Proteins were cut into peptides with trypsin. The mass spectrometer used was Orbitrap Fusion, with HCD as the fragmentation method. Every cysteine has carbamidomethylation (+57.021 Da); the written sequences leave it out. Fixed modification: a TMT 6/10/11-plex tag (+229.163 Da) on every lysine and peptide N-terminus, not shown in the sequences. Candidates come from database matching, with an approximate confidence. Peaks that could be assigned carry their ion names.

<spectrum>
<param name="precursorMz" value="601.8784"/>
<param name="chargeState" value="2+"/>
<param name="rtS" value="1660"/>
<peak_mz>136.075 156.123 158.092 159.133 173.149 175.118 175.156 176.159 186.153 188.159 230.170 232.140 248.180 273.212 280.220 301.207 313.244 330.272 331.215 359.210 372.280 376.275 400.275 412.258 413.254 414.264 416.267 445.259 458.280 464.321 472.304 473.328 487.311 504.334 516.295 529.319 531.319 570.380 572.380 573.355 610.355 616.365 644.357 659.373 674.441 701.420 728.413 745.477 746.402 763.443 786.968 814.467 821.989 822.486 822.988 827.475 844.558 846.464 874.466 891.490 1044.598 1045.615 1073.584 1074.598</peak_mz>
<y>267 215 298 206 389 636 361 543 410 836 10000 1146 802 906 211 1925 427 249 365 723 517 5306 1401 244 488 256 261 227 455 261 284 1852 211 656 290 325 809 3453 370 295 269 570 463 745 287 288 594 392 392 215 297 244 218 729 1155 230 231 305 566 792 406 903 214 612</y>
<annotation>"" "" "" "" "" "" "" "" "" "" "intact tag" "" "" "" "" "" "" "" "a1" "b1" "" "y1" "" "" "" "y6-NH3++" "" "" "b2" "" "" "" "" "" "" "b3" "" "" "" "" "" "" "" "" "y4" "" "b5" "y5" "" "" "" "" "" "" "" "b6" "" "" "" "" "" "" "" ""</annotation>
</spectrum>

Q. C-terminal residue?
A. The residue is lysine (K).

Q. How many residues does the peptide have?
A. Number of residues: 7.

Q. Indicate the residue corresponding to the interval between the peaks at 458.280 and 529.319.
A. A gap of 71.039 fits alanine (A), residue mass 71.037.

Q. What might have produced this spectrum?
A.
#1 EVAAQVK 0.85

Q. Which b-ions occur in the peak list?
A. b1, b2, b3, b5 and b6.

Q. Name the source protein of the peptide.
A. Parkinson disease protein 7 (PARK7, Q99497), residues 176 to 182.

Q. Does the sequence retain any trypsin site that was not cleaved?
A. No, none.

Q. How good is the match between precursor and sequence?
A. The calculated m/z comes out at 601.8791, for an error of -1.1 ppm.